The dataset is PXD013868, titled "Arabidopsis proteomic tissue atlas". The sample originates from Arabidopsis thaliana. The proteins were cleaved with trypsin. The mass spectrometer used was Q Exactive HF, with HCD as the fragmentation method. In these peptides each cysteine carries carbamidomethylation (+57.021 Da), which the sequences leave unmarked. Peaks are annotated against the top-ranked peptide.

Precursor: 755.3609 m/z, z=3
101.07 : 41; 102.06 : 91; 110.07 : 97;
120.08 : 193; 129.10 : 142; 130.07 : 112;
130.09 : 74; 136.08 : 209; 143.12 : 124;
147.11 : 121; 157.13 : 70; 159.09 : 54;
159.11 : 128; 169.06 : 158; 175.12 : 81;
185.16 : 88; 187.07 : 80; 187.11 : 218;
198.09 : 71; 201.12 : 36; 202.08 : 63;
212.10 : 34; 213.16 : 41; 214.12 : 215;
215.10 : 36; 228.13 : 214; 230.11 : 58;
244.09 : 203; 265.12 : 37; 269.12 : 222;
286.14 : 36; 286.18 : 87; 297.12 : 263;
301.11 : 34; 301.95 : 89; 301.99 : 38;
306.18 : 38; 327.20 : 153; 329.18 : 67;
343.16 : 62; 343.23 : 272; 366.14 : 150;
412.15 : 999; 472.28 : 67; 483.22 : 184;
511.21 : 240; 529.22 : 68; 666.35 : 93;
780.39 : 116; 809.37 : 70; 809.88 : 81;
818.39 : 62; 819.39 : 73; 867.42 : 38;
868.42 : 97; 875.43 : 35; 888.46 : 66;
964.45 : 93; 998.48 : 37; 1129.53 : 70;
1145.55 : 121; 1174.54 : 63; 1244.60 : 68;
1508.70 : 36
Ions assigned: b5-H2O 412.15 | y3 343.23 | b4-H2O 297.12 | b6-H2O 511.21 | int. DV-CO 187.11 | int. VQ 228.13 | imm. Y 136.08 | b3 244.09 | imm. F 120.08 | b2-H2O 169.06 | int. VVQ 327.20 | int. FW(+31.99) 366.14 | y1-H2O 129.10 | y1 147.11 | y7 780.39 | y14++ 868.42 | imm. H 110.07 | y6 666.35 | a1 102.06 | y13-H2O++ 809.88 | b2 187.07 | y1-NH3 130.09 | b6 529.22 | y10 1244.60 | int. VQT 329.18 | y4 472.28 | int. GADV 343.16 | int. QT 230.11 | imm. W 159.09 | imm. Q 101.07 | int. TY 265.12 | y12 1508.70 | int. DV 215.10 | int. GGAD 301.11 | int. QT-H2O 212.10
Sequence: EGGADVVQTYVFW(+31.99)NGHEPVK [90%]
Chemical formula: C102H146N26O33 | Calculated monoisotopic mass: 2263.0546 Da | Explained intensity: 67%